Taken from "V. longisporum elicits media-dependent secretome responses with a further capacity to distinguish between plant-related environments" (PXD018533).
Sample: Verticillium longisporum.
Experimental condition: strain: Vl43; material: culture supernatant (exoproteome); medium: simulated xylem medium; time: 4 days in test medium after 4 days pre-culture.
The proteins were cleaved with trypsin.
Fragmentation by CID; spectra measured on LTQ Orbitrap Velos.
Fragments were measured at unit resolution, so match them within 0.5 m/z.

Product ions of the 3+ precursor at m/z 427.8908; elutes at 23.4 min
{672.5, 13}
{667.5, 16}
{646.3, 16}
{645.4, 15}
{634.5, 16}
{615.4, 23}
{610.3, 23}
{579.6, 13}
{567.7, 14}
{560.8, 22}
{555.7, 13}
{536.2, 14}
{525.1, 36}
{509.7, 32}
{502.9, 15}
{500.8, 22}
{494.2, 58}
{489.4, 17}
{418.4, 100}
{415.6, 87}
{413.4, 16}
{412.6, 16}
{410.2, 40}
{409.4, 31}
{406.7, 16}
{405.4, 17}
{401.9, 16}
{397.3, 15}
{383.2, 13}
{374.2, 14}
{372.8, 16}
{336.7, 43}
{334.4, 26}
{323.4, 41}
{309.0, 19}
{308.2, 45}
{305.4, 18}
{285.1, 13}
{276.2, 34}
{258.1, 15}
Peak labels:
615.4,y6
308.2,y6^2
672.5,y7 +G
336.7,y7^2
285.1,b2 +FH
610.3,b5 +PEV
667.5,b6 +G
334.4,b6^2
489.4,b9^2 +PNV
525.1,b10^2 +A
Ranked matches:
1. FHPEVGPNVASK [confident]
PTMs: none
Elemental formula: C58H88N16O17
Precursor mass error: -0.6 ppm
Matched intensity: 25%
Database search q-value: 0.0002
Stretches of unproven order: F1-H2, P3-V5, P7-V9, S11-K12